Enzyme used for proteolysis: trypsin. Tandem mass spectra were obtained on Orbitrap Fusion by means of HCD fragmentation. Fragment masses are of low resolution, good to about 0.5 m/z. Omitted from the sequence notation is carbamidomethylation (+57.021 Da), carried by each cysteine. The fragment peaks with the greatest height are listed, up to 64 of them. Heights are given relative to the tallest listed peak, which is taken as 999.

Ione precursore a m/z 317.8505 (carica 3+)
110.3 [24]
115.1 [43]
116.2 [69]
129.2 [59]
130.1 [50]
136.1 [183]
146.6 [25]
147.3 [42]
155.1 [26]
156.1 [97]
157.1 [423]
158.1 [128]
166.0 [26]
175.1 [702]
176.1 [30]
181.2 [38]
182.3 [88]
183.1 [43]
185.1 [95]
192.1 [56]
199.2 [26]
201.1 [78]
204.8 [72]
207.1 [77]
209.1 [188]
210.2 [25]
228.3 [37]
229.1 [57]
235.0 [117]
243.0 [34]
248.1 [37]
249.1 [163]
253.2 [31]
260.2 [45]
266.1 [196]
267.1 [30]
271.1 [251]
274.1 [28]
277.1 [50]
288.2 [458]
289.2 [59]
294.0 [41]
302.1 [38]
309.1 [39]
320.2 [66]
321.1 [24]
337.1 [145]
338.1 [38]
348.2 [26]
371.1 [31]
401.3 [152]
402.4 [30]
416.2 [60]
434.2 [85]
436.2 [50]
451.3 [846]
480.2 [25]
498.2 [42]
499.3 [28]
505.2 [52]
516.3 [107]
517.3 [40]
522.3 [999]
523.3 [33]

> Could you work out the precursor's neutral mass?
(m/z − 1.00728) × 3 = 950.530 Da.

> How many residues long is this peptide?
A total of 9 residues.

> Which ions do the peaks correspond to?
[(157.1, "y(1)-H2O"), (175.1, "y(1)"), (209.1, "b(2)"), (248.1, "b(3)-H2O"), (266.1, "b(3)"), (271.1, "y(2)-NH3"), (288.2, "y(2)"), (337.1, "b(4)"), (401.3, "y(3)"), (402.4, "y(3) M+1"), (436.2, "b(5)"), (516.3, "y(4)"), (517.3, "y(4) M+1")]

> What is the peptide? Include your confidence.
1. AHGAVDLLR (confidence 0.99)

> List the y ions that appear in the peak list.
y1, y2, y3 and y4.